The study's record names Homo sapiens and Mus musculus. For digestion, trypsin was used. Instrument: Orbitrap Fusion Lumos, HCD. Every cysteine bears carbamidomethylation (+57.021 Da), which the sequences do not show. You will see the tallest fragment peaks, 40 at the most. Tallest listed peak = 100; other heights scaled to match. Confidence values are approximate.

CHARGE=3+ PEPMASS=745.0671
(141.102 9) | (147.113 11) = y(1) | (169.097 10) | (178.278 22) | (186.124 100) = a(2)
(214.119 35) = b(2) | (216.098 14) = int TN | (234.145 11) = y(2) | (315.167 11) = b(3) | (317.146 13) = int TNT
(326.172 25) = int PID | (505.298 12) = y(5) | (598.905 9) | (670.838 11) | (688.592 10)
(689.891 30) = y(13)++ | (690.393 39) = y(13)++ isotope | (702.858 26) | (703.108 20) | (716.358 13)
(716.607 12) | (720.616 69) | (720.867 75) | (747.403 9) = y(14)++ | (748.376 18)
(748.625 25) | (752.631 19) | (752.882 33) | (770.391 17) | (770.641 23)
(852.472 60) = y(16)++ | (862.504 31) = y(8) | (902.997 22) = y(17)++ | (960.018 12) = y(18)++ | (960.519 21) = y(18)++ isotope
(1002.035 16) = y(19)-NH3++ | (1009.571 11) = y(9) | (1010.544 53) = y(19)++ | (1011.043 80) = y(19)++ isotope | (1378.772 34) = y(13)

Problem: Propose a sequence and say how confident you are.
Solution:
1. NVTNTPIDPSGKFPFISLASK (prob. 99%)

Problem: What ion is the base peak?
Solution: m/z 186.124 corresponds to a(2), i.e. the first 2 residues (NV), charge 1+, minus CO.

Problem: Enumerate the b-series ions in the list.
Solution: b2 and b3.

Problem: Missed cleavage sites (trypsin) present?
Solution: Missed cleavages: 1; C-terminal to K12.

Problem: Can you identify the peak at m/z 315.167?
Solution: The ion b(3) gives the peak at m/z 315.167; it corresponds to the first 3 residues (NVT), charge 1+.